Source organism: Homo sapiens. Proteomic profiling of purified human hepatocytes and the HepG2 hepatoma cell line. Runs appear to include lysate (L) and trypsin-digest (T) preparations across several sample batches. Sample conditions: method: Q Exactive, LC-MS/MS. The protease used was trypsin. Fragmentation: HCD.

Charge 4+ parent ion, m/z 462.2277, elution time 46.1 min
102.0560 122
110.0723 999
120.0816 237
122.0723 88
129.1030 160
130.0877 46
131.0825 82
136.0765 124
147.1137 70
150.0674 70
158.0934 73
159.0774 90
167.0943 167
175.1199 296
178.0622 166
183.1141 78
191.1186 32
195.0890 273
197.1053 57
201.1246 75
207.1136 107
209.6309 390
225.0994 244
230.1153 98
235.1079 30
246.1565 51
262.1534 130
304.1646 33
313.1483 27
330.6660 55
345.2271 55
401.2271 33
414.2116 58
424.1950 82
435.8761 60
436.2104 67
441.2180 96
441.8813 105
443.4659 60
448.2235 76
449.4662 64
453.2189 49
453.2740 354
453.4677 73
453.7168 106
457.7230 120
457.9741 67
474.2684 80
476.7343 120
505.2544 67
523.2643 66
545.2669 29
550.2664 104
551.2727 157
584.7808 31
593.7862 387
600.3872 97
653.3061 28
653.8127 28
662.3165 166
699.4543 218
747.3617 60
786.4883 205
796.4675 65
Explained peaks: y1 175.1199, y3++ 209.6309, y7++ 441.2180, y8++ 476.7343, y9++ 550.2664, y10++ 593.7862, y11++ 662.3165, y11+++ 441.8813, y15+++ 551.2727, b2 195.0890, b5 424.1950, b6 523.2643, b7++ 330.6660, b8 747.3617, y1-NH3 158.0934, y3-NH3 401.2271, y10-H2O++ 584.7808, y11-H2O++ 653.3061, b6-H2O 505.2544, a2 167.0943, precursor-H2O++++ 457.7230, precursor-NH3++++ 457.9741, int(SA-CO) 131.0825, int(SA) 159.0774, int(HS-CO) 197.1053, int(SF-CO) 207.1136, int(HS) 225.0994, int(SAA) 230.1153, int(SF) 235.1079, int(SFAF) 453.2189, imm. H 110.0723, imm. F 120.0816, y11-H2O++ 13C 653.8127
Top candidate: GHSAAVHSFAFSNDSRR
Reliability: 99%
Modified residues: none | Explained intensity: 63% | Bond coverage: 9 of 16 | Order taken from the database: G1-H2, S3-A5, F11-D14, S15-R16